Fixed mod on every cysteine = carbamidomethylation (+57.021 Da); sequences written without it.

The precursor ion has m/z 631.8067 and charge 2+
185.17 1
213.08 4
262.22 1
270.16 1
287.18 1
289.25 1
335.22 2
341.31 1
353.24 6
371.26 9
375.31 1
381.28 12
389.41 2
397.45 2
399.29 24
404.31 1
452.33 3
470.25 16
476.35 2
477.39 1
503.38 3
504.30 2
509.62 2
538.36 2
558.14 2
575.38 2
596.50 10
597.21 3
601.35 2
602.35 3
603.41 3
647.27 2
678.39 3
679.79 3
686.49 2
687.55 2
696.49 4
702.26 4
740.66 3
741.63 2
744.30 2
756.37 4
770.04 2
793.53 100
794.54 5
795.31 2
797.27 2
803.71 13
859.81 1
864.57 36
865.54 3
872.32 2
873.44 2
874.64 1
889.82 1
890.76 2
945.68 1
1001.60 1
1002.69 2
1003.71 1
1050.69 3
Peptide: [Delta:H(2)C(2)]-EGWAPASYIDK
Confidence: 85%
Next best: something unlisted, 15%
PTMs: an acetaldehyde adduct on the N-terminus | Calculated mass: 1261.5979 Da | Intensity explained: 67% | Backbone bonds with an ion: 6 of 10 | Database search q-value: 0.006 | Protein match: SH3 and PX domain-containing protein 2A (SH3PXD2A, Q5TCZ1) | Location: 494-504
Ions assigned:
  538.36 y4
  696.49 y6
  793.53 y7
  397.45 y7++
  864.57 y8
  1050.69 y9
  213.08 b2
  399.29 b3
  470.25 b4
  1001.60 b9
  678.39 y6-H2O
  381.28 b3-H2O
  452.33 b4-H2O
  371.26 a3
  794.54 y7 isotope
  865.54 y8 isotope

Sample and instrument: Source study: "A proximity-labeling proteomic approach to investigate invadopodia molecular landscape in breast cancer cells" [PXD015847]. The sample derives from Homo sapiens. Proteolysis was carried out with trypsin. The experiment used LTQ Orbitrap Velos as its mass spectrometer. Low-resolution MS/MS; allow 0.5 m/z on fragment masses.